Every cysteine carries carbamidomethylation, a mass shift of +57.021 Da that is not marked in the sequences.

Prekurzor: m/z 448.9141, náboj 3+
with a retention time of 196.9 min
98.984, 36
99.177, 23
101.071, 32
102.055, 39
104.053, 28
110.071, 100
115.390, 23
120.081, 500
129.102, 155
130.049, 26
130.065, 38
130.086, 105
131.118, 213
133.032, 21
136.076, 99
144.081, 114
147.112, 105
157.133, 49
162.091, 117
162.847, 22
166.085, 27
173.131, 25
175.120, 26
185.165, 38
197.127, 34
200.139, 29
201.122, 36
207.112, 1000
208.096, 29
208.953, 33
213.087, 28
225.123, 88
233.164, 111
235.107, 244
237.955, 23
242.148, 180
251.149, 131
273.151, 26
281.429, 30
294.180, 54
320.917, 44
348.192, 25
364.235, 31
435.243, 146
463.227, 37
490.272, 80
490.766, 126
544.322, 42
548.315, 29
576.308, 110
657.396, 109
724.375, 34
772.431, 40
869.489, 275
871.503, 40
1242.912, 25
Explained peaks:
- 147.112: y_1
- 294.180: y_2
- 544.322: y_4
- 772.431: y_6
- 869.489: y_7
- 435.243: y_7 2+
- 235.107: b_2
- 348.192: b_3
- 129.102: y_1-H2O
- 130.086: y_1-NH3
- 490.272: y_8-H2O 2+
- 490.766: y_8-NH3 2+
- 207.112: a_2
- 213.087: internal PD
- 242.148: internal LQ
- 251.149: internal IH
- 364.235: internal IHL
- 463.227: internal PDIH
- 576.308: internal PDIHL
- 101.071: immonium Q
- 110.071: immonium H
- 120.081: immonium F
Peptide candidates:
1. SFLQPDIHLFK (99%)
Modifications: none; Matched intensity: 68%; Cleavages seen: 7 of 10; Protein: Exportin-6 (XPO6, Q96QU8); Position in protein: 987-997; Organism: Homo sapiens; Order taken from the database: S1-F2, D6-I7, H8-L9

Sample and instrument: Sample source (organism): Homo sapiens. Conditions of this sample: strain: K562; treatment: none (nuclear proteome); extract: nuclear extract, FASP digest; method: label-free, SAX fractionation; fraction: SAX pH 8. For these spectra the fragmentation method was HCD.